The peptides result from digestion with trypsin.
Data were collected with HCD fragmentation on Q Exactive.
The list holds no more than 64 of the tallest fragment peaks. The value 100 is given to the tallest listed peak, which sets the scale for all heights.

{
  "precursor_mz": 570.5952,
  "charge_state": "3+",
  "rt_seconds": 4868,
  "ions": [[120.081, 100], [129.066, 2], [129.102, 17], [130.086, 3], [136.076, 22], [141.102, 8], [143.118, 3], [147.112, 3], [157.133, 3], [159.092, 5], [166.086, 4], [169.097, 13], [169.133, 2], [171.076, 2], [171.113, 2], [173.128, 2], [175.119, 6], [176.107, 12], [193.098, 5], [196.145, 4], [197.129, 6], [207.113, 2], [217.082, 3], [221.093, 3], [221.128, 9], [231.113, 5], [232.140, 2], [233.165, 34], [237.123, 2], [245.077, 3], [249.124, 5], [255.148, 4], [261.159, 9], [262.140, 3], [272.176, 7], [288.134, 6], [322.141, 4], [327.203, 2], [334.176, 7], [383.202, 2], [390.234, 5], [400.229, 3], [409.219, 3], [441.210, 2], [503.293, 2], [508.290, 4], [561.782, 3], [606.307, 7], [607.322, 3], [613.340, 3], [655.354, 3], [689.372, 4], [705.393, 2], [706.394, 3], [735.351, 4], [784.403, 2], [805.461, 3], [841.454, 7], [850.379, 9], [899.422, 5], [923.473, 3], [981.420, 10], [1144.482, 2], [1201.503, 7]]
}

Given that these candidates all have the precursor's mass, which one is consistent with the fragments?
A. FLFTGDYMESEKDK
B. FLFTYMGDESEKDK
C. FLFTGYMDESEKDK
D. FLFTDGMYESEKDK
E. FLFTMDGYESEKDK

Answer: C

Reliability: 99%
Labelled peaks: {"120.081": "immonium F", "129.102": "y1-H2O", "130.086": "y1-NH3", "136.076": "immonium Y", "147.112": "y1", "193.098": "int(GY-CO)", "217.082": "int(ES)", "221.093": "int(GY)", "221.128": "int(FT-CO)", "231.113": "int(FT-H2O)", "233.165": "a2", "245.077": "int(DE)", "249.124": "int(FT)", "261.159": "b2", "262.140": "y2", "322.141": "int(TGY)", "390.234": "y3", "606.307": "y5", "735.351": "y6", "850.379": "y7", "981.420": "y8", "1144.482": "y9", "1201.503": "y10"}